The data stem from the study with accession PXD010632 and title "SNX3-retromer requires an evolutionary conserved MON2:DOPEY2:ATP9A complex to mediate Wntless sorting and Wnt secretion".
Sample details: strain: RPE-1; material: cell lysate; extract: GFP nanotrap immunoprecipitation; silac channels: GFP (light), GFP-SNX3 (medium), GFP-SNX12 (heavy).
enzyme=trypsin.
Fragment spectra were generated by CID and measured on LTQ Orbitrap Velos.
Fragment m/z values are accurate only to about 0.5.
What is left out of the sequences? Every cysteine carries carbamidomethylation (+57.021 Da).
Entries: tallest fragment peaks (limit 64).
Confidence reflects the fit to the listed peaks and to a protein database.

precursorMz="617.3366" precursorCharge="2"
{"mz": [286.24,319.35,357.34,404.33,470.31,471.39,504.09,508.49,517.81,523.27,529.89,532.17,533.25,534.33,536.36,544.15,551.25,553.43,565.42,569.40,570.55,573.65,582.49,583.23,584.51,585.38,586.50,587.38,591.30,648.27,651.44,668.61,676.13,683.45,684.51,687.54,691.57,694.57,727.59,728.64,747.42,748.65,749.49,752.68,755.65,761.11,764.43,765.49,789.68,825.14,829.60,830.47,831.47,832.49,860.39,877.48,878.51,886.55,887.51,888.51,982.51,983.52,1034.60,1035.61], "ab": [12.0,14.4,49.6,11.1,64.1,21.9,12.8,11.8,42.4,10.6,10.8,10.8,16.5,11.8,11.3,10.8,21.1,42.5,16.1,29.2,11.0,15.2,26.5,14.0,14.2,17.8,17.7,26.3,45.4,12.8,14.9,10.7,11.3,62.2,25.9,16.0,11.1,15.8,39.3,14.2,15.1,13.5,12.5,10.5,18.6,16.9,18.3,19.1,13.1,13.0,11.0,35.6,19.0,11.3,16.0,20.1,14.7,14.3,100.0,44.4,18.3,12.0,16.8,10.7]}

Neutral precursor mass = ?
That works out to 1232.659 Da: (m/z − 1.00728) × 2.

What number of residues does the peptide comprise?
It contains 12 residues.

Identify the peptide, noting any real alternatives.
GAAFGFNVIATR[Label:13C(6)15N(4)]
ID confidence: 99%

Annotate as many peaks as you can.
m/z 286.24: y2 +TR[Label:13C(6)15N(4)]
m/z 357.34: y3 +A
m/z 470.31: y4 +I
m/z 569.40: y5 +V
m/z 683.45: y6 +N
m/z 830.47: y7 +F
m/z 887.51: y8 +G
m/z 1034.60: y9 +F
m/z 517.81: y9^2
m/z 553.43: y10^2 +A
m/z 404.33: b5
m/z 551.25: b6 +F
m/z 764.43: b8 +NV
m/z 877.48: b9 +I
m/z 533.25: b6-18
m/z 648.27: b7-17
m/z 471.39: y4 isotope
m/z 570.55: y5 isotope
m/z 684.51: y6 isotope
m/z 831.47: y7 isotope
m/z 888.51: y8 isotope
m/z 1035.61: y9 isotope